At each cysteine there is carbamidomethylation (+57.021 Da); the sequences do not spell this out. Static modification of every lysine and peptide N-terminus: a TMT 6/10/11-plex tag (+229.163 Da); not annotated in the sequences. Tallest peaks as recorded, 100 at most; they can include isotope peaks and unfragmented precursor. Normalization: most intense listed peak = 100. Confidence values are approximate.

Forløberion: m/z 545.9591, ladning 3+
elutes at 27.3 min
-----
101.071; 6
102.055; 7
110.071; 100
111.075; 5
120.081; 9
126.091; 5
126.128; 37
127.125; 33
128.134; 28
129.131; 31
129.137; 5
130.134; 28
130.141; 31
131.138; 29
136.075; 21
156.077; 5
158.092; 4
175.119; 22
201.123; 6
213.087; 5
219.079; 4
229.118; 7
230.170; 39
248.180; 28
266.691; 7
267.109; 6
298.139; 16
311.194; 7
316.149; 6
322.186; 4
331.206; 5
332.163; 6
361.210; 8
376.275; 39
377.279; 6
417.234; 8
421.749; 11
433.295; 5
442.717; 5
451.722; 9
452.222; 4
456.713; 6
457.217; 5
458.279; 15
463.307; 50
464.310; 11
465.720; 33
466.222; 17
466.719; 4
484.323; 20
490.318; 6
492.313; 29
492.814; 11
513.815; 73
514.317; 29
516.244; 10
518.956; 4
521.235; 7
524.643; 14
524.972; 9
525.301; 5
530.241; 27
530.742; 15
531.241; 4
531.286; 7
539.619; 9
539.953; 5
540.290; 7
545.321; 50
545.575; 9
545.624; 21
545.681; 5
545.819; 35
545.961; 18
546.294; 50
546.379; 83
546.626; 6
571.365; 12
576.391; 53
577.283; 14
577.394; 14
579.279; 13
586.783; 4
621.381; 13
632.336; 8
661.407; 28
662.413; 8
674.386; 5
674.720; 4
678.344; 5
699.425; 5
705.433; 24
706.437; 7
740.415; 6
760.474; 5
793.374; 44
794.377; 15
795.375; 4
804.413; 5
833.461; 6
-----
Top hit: DILQTGM[Oxidation]TGEVAR, 90%
PTMs: oxidation on M7 | Error: +3.3 ppm | Matched intensity: 22% | Bond coverage: 6 of 12 | Protein: Precorrin-3B C(17)-methyltransferase (cobJ, A0ABX6NGY0) | Protein positions: 50-62 | Taxon: Oceanidesulfovibrio marinus | Neutral mass: 1634.855 Da | Stretches of unproven order: D1-I2, T5-M7, G9-A12
Marked peaks: tag ion (230.170); reporter (126.128); reporter (127.125); reporter (129.131); reporter (130.141); reporter (131.138); reporter (128.134); reporter (130.134); y1 (175.119); prec^3+ (545.961); b2 (458.279); b3 (571.365); y6 (632.336); immonium E (102.055); y5 (531.286); immonium Q (101.071); b4 (699.425); reporter (129.137); y1-NH3 (158.092)

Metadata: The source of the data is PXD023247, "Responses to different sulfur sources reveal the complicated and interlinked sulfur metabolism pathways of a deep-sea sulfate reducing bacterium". organism=Oceanidesulfovibrio marinus. Conditions of this sample: run type: fraction series; strain: CS1; material: cells. The proteins had been digested by trypsin. Precursors were fragmented using HCD; instrument: Q Exactive Plus.